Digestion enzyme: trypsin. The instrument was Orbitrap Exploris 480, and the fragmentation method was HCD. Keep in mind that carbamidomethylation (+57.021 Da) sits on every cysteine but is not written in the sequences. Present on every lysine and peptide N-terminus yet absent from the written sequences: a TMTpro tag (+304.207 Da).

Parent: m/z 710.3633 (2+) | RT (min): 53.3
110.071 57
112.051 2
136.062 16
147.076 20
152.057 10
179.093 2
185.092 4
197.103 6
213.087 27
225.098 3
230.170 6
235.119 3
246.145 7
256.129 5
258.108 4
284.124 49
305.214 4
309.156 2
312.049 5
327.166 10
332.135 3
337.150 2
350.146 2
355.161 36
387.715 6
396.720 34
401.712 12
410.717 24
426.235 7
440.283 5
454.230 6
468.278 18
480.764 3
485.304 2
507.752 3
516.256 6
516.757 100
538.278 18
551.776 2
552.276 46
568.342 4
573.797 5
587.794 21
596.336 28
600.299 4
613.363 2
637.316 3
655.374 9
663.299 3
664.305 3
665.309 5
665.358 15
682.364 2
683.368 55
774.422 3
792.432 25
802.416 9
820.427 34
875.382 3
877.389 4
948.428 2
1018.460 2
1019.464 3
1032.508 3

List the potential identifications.
YQSHPDAAVQ
P(correct): 0.99
Also possible: none close

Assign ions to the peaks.
110.071: Imm-H
147.076: y1
185.092: int(PD-CO)
197.103: int(SH-CO)
213.087: int(PD)
225.098: int(SH)
235.119: int(HP)
246.145: y2
258.108: int(DAA)
284.124: int(PDA)
305.214: intact tag
350.146: int(HPD)
355.161: int(PDAA)
440.283: a1
454.230: int(PDAAV)
468.278: b1
507.752: b6-H2O++
516.757: b6++
552.276: b7++
568.342: a2
587.794: b8++
596.336: b2
600.299: y6
655.374: a3
665.358: b3-H2O
683.368: b3
792.432: a4
802.416: b4-H2O
820.427: b4
1032.508: b6

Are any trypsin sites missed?
None.

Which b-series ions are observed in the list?
b1, b2, b3, b4, b6, b7 and b8.

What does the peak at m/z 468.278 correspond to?
The ion b1 gives the peak at m/z 468.278; it corresponds to the first residue (Y), charge 1+.